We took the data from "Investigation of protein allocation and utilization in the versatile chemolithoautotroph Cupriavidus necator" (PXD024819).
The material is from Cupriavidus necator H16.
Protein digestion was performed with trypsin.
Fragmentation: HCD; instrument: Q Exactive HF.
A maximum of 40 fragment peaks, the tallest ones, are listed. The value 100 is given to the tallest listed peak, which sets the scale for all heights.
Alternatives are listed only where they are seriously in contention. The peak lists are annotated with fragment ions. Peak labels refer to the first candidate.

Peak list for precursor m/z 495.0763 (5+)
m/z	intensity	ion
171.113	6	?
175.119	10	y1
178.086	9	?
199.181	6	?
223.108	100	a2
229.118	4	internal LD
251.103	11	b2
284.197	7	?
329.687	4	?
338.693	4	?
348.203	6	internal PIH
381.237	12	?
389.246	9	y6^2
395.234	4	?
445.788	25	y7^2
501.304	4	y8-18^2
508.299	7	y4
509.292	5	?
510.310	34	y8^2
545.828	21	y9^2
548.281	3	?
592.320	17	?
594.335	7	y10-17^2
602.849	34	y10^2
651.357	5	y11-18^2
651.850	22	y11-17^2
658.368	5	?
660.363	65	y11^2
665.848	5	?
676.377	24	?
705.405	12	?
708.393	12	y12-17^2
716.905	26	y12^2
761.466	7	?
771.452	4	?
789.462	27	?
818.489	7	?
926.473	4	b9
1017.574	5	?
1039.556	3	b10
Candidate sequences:
* SYPIHIGTGLLDNAELLRPHVR, 99%
Mods: none
Explained intensity: 70%
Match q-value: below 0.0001
Neutral mass: 2470.345 Da
Apparently also in the isolation window: AVIIGFNVR, 2+, precursor 494.80. Ions: 171.113: b2 | 284.197: b3 | 592.320: y5 | 705.405: y6 | 818.489: y7